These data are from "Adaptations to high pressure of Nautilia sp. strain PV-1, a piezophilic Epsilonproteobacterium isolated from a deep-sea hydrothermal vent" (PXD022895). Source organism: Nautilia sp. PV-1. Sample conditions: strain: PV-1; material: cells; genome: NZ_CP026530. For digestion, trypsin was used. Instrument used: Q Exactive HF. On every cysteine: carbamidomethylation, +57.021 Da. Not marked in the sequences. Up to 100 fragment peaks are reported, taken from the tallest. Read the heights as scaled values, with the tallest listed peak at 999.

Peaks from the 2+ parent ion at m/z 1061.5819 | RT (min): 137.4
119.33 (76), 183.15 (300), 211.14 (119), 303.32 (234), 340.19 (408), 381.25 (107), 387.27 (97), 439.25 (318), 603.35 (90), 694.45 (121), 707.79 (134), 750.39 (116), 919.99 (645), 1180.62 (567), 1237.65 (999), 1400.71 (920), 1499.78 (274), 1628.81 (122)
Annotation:
* 387.27 = y3+ +IVR
* 603.35 = y5+ +TD
* 1180.62 = y10+
* 1237.65 = y11+ +G
* 1400.71 = y12+ +Y
* 1499.78 = y13+ +V
* 750.39 = y13++
* 1628.81 = y14+ +E
* 919.99 = y16++ +PI
* 381.25 = b4+
* 183.15 = int. LP-CO
* 211.14 = int. LP
* 340.19 = int. PIE
* 439.25 = int. PIEV
Leading candidate: LGLPIEVYGPETHITDIVR
Match confidence: 99%
Other possibilities: nothing close
Theoretical neutral mass: 2121.1470 Da | Mass error: +1.1 ppm | Bonds covered: 9 of 18 | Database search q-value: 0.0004 | Measured neutral mass: 2121.149 Da | Order taken from the database: L1-L3, P10-I14, T15-D16, I17-R19